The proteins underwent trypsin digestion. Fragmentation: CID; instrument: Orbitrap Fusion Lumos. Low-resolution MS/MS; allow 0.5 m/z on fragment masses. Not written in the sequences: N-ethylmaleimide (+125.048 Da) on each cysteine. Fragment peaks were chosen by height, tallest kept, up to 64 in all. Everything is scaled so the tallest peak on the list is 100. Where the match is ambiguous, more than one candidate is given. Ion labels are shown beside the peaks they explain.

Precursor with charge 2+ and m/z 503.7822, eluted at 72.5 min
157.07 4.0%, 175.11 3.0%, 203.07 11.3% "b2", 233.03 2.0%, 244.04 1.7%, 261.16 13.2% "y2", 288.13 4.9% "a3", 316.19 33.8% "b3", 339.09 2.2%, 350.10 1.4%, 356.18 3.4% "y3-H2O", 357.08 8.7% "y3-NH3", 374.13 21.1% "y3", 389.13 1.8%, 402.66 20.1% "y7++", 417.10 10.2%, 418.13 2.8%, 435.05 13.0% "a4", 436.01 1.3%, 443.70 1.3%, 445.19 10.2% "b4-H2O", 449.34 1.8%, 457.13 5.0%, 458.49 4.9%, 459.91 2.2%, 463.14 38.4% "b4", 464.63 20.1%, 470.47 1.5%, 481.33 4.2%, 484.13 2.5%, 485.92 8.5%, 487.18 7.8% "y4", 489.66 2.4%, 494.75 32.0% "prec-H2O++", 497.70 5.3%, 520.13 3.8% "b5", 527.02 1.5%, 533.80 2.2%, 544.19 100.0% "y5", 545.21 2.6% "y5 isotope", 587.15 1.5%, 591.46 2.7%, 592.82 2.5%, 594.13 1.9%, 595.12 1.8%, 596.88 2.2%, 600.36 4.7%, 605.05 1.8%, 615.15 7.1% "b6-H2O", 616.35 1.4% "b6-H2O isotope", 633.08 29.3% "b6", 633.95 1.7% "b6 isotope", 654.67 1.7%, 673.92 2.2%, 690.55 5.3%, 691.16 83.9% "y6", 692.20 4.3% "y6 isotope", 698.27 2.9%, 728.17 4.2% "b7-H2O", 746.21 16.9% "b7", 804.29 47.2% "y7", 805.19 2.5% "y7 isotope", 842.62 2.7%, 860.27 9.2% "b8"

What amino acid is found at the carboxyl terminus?
Lysine, K.

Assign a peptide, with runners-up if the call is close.
SDLFGLINK
Confidence in the match: near certain, 99%

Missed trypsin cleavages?
No, none.

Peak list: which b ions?
b2, b3, b4, b5, b6, b7 and b8.

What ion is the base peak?
m/z 544.19 is labelled y5, which refers to the last 5 residues (GLINK), charge 1+.

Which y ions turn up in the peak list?
y2, y3, y4, y5, y6 and y7.